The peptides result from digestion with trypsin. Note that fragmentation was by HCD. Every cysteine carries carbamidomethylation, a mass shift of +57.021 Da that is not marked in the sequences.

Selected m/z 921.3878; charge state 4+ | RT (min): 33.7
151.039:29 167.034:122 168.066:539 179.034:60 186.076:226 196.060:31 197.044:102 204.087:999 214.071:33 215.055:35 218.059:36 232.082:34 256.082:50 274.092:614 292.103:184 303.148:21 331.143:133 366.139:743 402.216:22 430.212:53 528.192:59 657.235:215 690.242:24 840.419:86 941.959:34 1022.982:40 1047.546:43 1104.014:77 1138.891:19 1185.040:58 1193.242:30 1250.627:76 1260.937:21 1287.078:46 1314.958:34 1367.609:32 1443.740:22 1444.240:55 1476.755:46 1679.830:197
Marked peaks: 204.087 (HexNAc oxonium) | 366.139 (HexHexNAc oxonium) | 274.092 (NeuAc-H2O oxonium) | 168.066 (HexNAc-2H2O oxonium) | 186.076 (HexNAc-H2O oxonium) | 657.235 (HexHexNAcNeuAc oxonium) | 1679.830 (Y1) | 292.103 (NeuAc oxonium) | 331.143 (b3) | 840.419 (Y1^2+) | 1104.014 (Y4^2+) | 528.192 (Hex2HexNAc oxonium) | 1185.040 (Y5^2+) | 430.212 (b4) | 1476.755 (Y0) | 1047.546 (y9) | 1022.982 (Y3^2+) | 218.059 (b2) | 941.959 (Y2^2+) | 402.216 (a4) | 303.148 (a3)
Possible peptides:
#1 CGLVPVLAENYN[+2204.7724]K isolated at M+1	probable
Mods: an N-glycan of composition HexNAc4Hex5NeuAc2 on N12
Calculated monoisotopic mass: 3680.5167 Da
Matched intensity: 84%
Bond coverage: 3 of 12
Order taken from the database: C1-G2, P5-K13